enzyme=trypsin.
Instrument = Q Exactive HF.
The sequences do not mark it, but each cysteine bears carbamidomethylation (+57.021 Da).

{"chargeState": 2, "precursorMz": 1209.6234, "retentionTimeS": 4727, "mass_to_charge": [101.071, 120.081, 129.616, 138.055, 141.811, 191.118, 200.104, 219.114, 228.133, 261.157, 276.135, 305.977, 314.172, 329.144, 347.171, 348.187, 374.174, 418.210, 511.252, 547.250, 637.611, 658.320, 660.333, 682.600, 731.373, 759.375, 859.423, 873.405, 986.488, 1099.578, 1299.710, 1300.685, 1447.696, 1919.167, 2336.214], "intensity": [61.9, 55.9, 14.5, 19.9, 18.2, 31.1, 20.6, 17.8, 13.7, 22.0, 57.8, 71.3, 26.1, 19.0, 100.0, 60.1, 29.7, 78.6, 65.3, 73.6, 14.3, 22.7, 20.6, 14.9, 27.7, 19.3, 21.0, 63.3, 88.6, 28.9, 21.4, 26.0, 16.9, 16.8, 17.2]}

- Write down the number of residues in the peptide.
  21 residues long.

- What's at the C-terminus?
  It is lysine (K).

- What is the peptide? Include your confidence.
  AFQAEIAQLM(ox)SLIINTFYSNK
Estimated probability: 99%

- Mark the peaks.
  261.157 (y2 +NK) | 348.187 (y3 +S) | 511.252 (y4 +Y) | 658.320 (y5 +F) | 759.375 (y6 +T) | 873.405 (y7 +N) | 986.488 (y8 +I) | 1099.578 (y9 +I) | 1299.710 (y11 +SL) | 219.114 (b2 +AF) | 347.171 (b3 +Q) | 418.210 (b4 +A) | 547.250 (b5 +E) | 660.333 (b6 +I) | 731.373 (b7 +A) | 859.423 (b8 +Q) | 191.118 (a2) | 200.104 (int. QA) | 228.133 (int. IN) | 276.135 (int. FQ) | 314.172 (int. AEI) | 329.144 (int. QAE) | 101.071 (imm Q) | 120.081 (imm F)